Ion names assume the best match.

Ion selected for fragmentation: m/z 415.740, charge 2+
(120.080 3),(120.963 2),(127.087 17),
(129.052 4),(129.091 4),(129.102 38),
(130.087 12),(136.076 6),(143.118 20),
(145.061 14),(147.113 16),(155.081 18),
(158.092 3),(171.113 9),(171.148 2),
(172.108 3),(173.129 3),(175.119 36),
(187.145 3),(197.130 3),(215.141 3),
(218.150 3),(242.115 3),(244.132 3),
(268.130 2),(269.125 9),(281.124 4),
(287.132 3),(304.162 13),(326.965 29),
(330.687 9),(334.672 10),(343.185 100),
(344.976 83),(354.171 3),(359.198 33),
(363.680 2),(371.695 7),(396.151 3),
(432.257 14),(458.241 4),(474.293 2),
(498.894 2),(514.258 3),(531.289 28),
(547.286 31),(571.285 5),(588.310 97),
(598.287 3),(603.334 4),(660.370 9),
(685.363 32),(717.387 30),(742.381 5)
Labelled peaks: {"y1": 175.119, "y2": 304.162, "y3": 432.257, "y4": 547.286, "y5": 660.370, "y5^2+": 330.687, "y6": 717.387, "y6^2+": 359.198, "b2": 171.113, "y1-17": 158.092, "y2-17": 287.132, "a2": 143.118}
Possible peptides:
1. LGIDKER (confidence 99%)
Calculated mass: 829.4658 Da; Explained intensity: 26%; Order taken from the database: none

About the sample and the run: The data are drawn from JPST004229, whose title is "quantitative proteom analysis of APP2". The sample is from Arabidopsis thaliana. Protease: trypsin. Acquired on Orbitrap Exploris 480 with HCD.